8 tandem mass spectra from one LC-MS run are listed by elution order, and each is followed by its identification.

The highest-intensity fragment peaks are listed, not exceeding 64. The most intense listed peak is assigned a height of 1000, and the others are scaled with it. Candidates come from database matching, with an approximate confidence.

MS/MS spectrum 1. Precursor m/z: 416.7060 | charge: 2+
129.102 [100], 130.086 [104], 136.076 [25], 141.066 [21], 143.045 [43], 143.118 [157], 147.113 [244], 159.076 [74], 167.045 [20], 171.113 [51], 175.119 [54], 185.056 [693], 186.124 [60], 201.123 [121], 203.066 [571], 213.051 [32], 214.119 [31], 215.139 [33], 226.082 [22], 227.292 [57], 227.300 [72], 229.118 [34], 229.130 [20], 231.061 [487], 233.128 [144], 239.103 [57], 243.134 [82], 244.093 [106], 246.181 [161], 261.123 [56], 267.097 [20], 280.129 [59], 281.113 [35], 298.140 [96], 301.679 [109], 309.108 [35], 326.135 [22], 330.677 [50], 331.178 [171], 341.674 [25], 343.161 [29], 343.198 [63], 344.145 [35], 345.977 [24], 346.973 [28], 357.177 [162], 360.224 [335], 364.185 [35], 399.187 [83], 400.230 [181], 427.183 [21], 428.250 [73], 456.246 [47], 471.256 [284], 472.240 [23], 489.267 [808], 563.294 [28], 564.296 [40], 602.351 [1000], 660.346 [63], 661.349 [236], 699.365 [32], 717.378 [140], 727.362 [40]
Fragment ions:
y1 +K	147.113
y2 +V	246.181
y3 +N	360.224
y4 +E	489.267
y5 +L	602.351
y5^2	301.679
y6 +D	717.378
b2 +DD	231.061
b3 +L	344.145
y1-H2O	129.102
y1-NH3	130.086
y3-NH3	343.198
y4-H2O	471.256
y4-NH3	472.240
y6-H2O	699.365
b2-H2O	213.051
b3-H2O	326.135
a2	203.066
internal NV-CO	186.124
internal DL-CO	201.123
internal NV	214.119
internal LE-CO	215.139
internal EN-H2O	226.082
internal DL	229.118
internal LE	243.134
internal EN	244.093
internal ENV	343.161
internal LEN	357.177
internal LENV	456.246
Interpretation: DDLENVK (prob. 0.99)
Calculated monoisotopic mass: 831.3974 Da | Explained intensity: 65% | From protein: Integrin beta-1 (ITGB1, P05556) | Protein positions: 157-163 | Measured neutral mass: 831.397 Da | Order not fixed by the main ion series: none

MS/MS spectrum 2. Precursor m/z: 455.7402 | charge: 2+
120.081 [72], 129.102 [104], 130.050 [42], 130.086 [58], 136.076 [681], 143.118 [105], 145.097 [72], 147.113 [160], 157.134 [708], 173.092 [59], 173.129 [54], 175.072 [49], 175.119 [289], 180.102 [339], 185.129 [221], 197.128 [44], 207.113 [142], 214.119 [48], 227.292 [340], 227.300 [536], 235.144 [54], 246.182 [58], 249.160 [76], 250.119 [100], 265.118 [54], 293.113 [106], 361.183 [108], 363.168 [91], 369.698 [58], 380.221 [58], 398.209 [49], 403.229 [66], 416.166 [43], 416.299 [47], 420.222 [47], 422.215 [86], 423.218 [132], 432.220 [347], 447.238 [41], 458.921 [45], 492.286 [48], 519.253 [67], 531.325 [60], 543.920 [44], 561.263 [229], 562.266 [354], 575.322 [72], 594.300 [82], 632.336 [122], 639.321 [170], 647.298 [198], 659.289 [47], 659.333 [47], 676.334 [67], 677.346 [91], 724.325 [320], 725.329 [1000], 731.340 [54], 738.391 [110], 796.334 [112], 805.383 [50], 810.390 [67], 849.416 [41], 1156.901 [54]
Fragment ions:
y1 +K	147.113
y2 +V	246.182
y4 +VM[Oxidation]	492.286
y5 +M[Oxidation]	639.321
y6 +V	738.391
y6^2	369.698
y7^2 +T	420.222
b2 +AT	173.092
y1-H2O	129.102
y1-NH3	130.086
y5-CH4SO	575.322
y6-NH3^2	361.183
a2	145.097
Interpretation: ATVM[Oxidation]VM[Oxidation]VK (prob. 0.90)
Calculated monoisotopic mass: 909.4664 Da | Explained intensity: 12% | From protein: Renin receptor (ATP6AP2, O75787) | Protein positions: 74-81 | Measured neutral mass: 909.466 Da | Order not fixed by the main ion series: V5-M6

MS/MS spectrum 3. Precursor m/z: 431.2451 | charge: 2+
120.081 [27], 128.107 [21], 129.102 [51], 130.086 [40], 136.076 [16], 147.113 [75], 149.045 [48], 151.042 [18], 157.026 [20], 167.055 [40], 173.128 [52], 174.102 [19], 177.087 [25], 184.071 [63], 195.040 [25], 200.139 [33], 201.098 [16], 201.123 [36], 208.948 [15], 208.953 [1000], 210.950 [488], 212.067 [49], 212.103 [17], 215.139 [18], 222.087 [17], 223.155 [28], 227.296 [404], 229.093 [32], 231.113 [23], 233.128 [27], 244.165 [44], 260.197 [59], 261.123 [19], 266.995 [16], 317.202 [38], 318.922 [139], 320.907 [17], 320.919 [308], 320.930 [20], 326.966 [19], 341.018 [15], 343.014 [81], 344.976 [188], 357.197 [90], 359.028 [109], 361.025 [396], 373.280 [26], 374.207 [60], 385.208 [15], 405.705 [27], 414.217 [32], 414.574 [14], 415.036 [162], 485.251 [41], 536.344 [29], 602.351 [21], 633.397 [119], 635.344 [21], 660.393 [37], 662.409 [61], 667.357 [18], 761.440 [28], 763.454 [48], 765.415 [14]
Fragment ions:
y1 +K	147.113
y2 +I	260.197
y3 +L	373.280
y4 +Y	536.344
y5 +P	633.397
y5^2	317.202
b2 +NN	229.093
y1-H2O	129.102
y1-NH3	130.086
b2-NH3	212.067
a2	201.098
imm(Y)	136.076
Interpretation: NNPYLIK (prob. 0.90)
Calculated monoisotopic mass: 860.4756 Da | Explained intensity: 11% | From protein: Protein VAC14 homolog (VAC14, Q08AM6) | Protein positions: 689-695 | Measured neutral mass: 860.476 Da | Order not fixed by the main ion series: none

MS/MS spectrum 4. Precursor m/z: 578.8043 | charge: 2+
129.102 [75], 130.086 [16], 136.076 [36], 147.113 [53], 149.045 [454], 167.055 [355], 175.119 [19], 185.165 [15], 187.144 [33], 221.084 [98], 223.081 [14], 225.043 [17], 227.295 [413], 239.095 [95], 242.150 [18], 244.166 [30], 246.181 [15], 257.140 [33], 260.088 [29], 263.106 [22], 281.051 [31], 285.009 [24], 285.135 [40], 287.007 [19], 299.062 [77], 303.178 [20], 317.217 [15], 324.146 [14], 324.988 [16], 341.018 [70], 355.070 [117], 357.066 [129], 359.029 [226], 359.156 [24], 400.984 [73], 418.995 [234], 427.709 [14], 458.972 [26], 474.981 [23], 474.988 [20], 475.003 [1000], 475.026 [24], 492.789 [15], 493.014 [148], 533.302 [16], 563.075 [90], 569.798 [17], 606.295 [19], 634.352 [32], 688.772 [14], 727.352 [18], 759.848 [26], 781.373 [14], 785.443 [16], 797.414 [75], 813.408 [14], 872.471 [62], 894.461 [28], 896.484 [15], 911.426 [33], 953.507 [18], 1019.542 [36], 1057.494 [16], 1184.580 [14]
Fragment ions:
y1 +K	147.113
y2 +V	246.181
y3 +A	317.217
y7	785.443
y8 +S	872.471
y9 +F	1019.542
b2 +HF	285.135
b8	911.426
y1-H2O	129.102
y1-NH3	130.086
a2	257.140
precursor-H2O^2	569.798
Interpretation: HFSPEEIAVK (prob. 0.90)
Calculated monoisotopic mass: 1155.5924 Da | Explained intensity: 9% | From protein: Heat shock protein beta-6 (HSPB6, O14558) | Protein positions: 82-91 | Measured neutral mass: 1155.594 Da | Order not fixed by the main ion series: P4-I7

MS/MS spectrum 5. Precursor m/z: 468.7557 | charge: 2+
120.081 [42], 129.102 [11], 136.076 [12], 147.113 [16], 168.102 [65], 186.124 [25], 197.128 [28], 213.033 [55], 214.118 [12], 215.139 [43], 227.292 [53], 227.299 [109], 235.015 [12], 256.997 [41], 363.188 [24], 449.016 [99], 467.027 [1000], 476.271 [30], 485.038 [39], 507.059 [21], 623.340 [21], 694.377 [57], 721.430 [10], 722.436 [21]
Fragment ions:
y1 +K	147.113
y3 +SE	363.188
y4 +L	476.271
y5 +F	623.340
y6 +A	694.377
y1-H2O	129.102
a2	215.139
imm(F)	120.081
Interpretation: EIAFLSEK (prob. 0.90)
Calculated monoisotopic mass: 935.4964 Da | Explained intensity: 13% | From protein: Inhibitor of nuclear factor kappa-B kinase-interacting protein (IKBIP, Q70UQ0) | Protein positions: 318-325 | Measured neutral mass: 935.497 Da | Order not fixed by the main ion series: E1-I2, S6-E7

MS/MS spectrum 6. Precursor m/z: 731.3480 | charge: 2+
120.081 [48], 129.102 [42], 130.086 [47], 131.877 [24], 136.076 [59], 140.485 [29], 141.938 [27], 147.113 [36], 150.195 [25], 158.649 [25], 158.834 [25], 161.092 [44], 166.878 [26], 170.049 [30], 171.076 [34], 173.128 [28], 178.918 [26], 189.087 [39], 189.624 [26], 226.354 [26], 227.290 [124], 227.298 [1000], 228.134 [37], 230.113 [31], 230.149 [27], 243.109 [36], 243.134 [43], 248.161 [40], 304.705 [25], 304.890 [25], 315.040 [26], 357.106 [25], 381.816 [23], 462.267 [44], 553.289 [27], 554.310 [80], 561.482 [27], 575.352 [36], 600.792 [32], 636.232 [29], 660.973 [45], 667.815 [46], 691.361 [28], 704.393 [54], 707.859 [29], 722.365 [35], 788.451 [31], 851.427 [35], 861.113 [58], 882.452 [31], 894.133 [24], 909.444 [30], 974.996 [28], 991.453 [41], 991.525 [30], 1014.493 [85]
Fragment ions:
y4	462.267
y5 +L	575.352
y6 +E	704.393
y7 +M[Oxidation]	851.427
y8 +Y	1014.493
b2 +ST	189.087
b2-H2O	171.076
a2	161.092
imm(Y)	136.076
Interpretation: STSTAYM[Oxidation]ELSSLR (prob. 0.90)
Calculated monoisotopic mass: 1460.6817 Da | Explained intensity: 14% | Measured neutral mass: 1460.681 Da | Order not fixed by the main ion series: S1-T2, S3-A5, S10-R13

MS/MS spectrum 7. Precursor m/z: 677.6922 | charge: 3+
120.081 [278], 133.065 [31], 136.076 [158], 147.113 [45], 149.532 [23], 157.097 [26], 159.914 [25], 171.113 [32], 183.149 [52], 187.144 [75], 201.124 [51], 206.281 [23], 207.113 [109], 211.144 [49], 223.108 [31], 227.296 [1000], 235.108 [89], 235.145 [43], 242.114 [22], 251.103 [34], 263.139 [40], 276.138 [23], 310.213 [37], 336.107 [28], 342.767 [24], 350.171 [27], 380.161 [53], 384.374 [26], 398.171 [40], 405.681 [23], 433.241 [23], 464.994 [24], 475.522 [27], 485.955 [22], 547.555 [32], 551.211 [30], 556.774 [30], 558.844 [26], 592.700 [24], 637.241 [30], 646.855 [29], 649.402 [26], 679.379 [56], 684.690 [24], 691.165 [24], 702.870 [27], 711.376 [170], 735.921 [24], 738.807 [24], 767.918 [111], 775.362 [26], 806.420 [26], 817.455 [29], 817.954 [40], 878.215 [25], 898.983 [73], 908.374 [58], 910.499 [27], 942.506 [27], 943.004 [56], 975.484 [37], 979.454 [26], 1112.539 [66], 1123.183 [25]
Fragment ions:
y1 +K	147.113
y7	775.362
y9 +SL	975.484
y10 +H	1112.539
y10^2	556.774
y13^2 +PLV	711.376
y14^2 +L	767.918
y15^2 +V	817.455
y16^2 +Y	898.983
y17^2 +S	942.506
b2 +FS	235.108
b3 +Y	398.171
y13-CH4SO^2	679.379
y14-CH4SO^2	735.921
y17-CH4SO^2	910.499
b3-H2O	380.161
a2	207.113
internal VLP	310.213
internal SYV	350.171
imm(F)	120.081
imm(Y)	136.076
y15^2 isotope	817.954
y17^2 isotope	943.004
Interpretation: FSYVLPLVHSLEPTM[Oxidation]GPK (prob. 0.99)
Calculated monoisotopic mass: 2030.0547 Da | Explained intensity: 42% | From protein: Plexin-D1 (PLXND1, Q9Y4D7) | Protein positions: 976-993 | Measured neutral mass: 2030.055 Da | Order not fixed by the main ion series: P6-V8, S10-L11, E12-P17

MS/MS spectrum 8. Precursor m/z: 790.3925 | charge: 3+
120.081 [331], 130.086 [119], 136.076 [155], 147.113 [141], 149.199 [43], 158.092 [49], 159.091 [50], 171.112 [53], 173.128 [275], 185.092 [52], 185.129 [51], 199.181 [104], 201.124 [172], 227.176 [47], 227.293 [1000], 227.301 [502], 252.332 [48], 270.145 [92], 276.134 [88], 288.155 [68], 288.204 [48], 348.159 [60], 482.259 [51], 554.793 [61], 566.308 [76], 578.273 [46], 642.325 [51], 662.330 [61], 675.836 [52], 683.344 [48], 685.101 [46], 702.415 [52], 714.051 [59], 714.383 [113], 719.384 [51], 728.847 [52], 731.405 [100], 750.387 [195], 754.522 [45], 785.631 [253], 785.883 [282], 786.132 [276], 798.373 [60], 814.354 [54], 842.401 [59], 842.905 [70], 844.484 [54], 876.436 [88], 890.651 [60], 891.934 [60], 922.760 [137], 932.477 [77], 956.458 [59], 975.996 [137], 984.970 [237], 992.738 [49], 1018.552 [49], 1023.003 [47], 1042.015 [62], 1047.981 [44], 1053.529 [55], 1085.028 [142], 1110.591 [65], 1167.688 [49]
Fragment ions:
y2 +IR	288.204
y10^2	642.325
y14^2	842.401
y15^2 +V	891.934
y16^2 +E	956.458
y17^2 +G	984.970
y19^2 +SL	1085.028
b2 +SL	201.124
b3 +S	288.155
y1-NH3	158.092
b3-H2O	270.145
a2	173.128
imm(Y)	136.076
y14^2 isotope	842.905
Interpretation: SLSLGEVLDGDRM[Oxidation]AESLYEIR (prob. 0.90)
Calculated monoisotopic mass: 2368.1580 Da | Explained intensity: 21% | From protein: Transmembrane 9 superfamily member 1 (TM9SF1, O15321) | Protein positions: 76-96 | Measured neutral mass: 2368.156 Da | Order not fixed by the main ion series: S1-L2, L8-D11, R12-E19, I20-R21

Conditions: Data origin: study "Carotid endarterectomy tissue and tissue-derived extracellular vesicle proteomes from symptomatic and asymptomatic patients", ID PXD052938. The analysed material came from Homo sapiens. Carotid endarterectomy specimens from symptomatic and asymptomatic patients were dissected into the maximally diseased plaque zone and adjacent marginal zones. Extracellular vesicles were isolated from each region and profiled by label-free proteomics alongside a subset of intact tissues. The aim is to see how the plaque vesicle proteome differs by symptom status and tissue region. Proteins were digested with trypsin. Instrument: Orbitrap Exploris 480 (fragmentation by HCD).